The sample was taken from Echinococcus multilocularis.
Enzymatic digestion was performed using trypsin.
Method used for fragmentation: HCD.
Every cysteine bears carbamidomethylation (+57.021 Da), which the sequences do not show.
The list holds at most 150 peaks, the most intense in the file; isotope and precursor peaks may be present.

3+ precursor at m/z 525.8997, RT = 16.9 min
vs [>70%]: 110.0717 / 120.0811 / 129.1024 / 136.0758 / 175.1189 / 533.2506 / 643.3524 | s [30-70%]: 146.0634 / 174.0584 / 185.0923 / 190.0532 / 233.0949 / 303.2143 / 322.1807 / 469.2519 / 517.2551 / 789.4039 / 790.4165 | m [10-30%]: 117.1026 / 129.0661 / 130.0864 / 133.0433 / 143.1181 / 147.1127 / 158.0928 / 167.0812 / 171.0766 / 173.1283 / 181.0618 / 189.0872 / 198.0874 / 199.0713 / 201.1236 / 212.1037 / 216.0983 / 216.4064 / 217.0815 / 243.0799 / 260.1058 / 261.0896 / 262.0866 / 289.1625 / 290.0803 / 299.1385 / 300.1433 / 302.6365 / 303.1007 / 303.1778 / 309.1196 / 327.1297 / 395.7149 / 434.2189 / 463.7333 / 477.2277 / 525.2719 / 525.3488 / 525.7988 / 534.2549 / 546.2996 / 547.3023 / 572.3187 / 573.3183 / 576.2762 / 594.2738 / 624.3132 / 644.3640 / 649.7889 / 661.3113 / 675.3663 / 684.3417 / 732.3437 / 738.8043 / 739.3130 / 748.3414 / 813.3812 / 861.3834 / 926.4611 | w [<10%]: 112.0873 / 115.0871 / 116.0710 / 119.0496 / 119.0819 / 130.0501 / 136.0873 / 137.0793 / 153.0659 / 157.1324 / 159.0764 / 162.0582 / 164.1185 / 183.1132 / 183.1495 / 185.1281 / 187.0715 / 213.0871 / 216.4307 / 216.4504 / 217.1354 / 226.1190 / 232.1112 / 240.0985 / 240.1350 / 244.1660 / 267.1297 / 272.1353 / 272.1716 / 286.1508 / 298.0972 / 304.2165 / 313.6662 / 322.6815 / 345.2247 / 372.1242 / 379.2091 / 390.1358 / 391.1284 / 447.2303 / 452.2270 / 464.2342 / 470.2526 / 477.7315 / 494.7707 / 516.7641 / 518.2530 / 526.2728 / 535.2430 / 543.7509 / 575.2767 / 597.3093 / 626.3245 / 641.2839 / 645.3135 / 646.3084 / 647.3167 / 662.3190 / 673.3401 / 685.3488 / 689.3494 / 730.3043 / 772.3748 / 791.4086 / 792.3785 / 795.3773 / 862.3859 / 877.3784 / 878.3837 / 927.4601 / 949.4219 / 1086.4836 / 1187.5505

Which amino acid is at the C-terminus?
Arginine, written R.

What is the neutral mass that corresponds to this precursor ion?
Multiplying (m/z − 1.00728) by 3 gives a neutral mass of 1574.677 Da.

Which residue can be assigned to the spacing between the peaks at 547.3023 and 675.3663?
The gap equals 128.0640 and corresponds to glutamine (Q), which has a residue mass of 128.0586.

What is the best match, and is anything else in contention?
VCETCHNQLMQR 0.99

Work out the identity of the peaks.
[(175.1189, "y1"), (303.1778, "y2"), (434.2189, "y3"), (547.3023, "y4"), (675.3663, "y5"), (789.4039, "y6"), (926.4611, "y7"), (463.7333, "y7^2+"), (1086.4836, "y8"), (543.7509, "y8^2+"), (1187.5505, "y9"), (594.2738, "y9^2+"), (738.8043, "y11^2+"), (260.1058, "b2"), (158.0928, "y1-NH3"), (286.1508, "y2-NH3"), (772.3748, "y6-NH3"), (649.7889, "y10-H2O^2+"), (730.3043, "y11-NH3^2+"), (232.1112, "a2"), (110.0717, "Imm-H"), (112.0873, "Imm-R-NH3"), (133.0433, "Imm-C(cam)"), (464.2342, "y7^2+ isotope"), (927.4601, "y7 isotope")]